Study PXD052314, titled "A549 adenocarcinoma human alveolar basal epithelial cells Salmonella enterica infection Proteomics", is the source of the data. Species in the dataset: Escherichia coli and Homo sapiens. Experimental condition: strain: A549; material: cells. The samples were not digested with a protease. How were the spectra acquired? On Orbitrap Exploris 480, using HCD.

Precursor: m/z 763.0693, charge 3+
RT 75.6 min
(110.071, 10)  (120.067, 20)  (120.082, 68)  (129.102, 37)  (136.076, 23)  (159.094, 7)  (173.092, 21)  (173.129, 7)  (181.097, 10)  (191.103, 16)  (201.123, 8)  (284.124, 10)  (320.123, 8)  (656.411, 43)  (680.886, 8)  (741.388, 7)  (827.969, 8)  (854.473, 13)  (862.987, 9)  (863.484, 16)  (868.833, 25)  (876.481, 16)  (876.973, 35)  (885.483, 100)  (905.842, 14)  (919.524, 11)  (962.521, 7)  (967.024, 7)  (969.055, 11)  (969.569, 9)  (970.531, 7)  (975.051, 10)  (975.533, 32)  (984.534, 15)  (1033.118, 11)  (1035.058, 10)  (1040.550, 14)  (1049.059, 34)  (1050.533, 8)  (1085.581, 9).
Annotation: 120.07 (y1 +T); 191.10 (y2 +A); 827.97 (b14++); 885.48 (b15++ +D); 984.53 (b17++ +PT); 1049.06 (b18++ +E); 173.09 (y2-H2O); 876.48 (b15-H2O++); 876.97 (b15-NH3++); 975.53 (b17-H2O++); 1040.55 (b18-NH3++); 120.08 (imm F)
First choice: QLFEELRRLAPITSDPTEAT (strong)
Monoisotopic mass: 2286.1856 Da; Intensity explained: 52%; Cleavages seen: 5 of 19; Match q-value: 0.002; Stretches of unproven order: Q1-S14, P16-T17